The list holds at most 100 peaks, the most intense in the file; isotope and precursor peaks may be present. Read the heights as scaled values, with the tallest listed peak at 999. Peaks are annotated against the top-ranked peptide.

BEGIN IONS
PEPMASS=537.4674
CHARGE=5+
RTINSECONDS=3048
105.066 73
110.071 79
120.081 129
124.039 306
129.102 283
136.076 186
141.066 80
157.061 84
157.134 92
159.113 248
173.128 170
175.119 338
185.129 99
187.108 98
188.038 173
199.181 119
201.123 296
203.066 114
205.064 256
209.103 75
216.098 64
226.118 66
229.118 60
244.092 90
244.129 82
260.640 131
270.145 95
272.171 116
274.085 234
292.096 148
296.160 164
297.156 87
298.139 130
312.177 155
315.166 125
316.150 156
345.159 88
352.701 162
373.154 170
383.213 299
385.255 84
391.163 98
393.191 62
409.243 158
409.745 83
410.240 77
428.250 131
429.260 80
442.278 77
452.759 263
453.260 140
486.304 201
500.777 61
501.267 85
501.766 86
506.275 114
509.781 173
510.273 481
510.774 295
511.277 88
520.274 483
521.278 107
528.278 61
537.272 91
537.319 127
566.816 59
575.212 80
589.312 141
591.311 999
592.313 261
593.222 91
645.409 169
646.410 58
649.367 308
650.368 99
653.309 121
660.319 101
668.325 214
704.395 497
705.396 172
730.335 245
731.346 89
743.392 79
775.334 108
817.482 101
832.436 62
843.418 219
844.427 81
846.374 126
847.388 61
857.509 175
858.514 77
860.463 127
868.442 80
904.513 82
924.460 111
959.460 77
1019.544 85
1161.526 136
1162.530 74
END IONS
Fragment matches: 175.12 [y1], 312.18 [y2], 383.21 [y3], 520.27 [y4], 260.64 [y4^2], 591.31 [y5], 296.16 [y5^2], 704.40 [y6], 352.70 [y6^2], 817.48 [y7], 409.24 [y7^2], 904.51 [y8], 452.76 [y8^2], 1019.54 [y9], 510.27 [y9^2], 566.82 [y10^2], 205.06 [b2], 292.10 [b3], 391.16 [b4], 593.22 [b6], 501.27 [y9-H2O^2], 141.07 [b2-CH4SO], 274.09 [b3-H2O], 373.15 [b4-H2O], 575.21 [b6-H2O], 157.13 [internal-LA-CO], 159.11 [internal-SV-CO], 173.13 [internal-LS-CO], 185.13 [internal-LA], 187.11 [internal-SV], 201.12 [internal-LS], 203.07 [internal-SD], 209.10 [internal-AH], 229.12 [internal-DL], 244.13 [internal-DK], 298.14 [internal-SDL-H2O], 315.17 [internal-ADK], 316.15 [internal-SDL], 428.25 [internal-LADK], 110.07 [imm H], 409.75 [y7^2 M+1], 453.26 [y8^2 M+1], 501.77 [y9-H2O^2 M+1], 510.77 [y9^2 M+1], 511.28 [y9^2 M+2], 521.28 [y4 M+1], 592.31 [y5 M+1], 705.40 [y6 M+1]
Sequences that fit:
1. GM(+15.99)SVSDLADKLSTDDLN(+0.98)SLIAHAHR (firm)
PTMs: oxidation on M2 and deamidation on N17; Formula: C111H183N33O42S; Calculated monoisotopic mass: 2682.2919 Da; Precursor error: +3.2 ppm; Bonds covered: 14 of 24; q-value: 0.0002; From protein: MICOS complex subunit MIC60 (IMMT, Q16891); Location: 386-410; Taxon: Homo sapiens; Observed mass: 2682.301 Da

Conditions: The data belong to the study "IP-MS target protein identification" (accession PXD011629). Cleaved with trypsin. For these spectra the fragmentation method was HCD.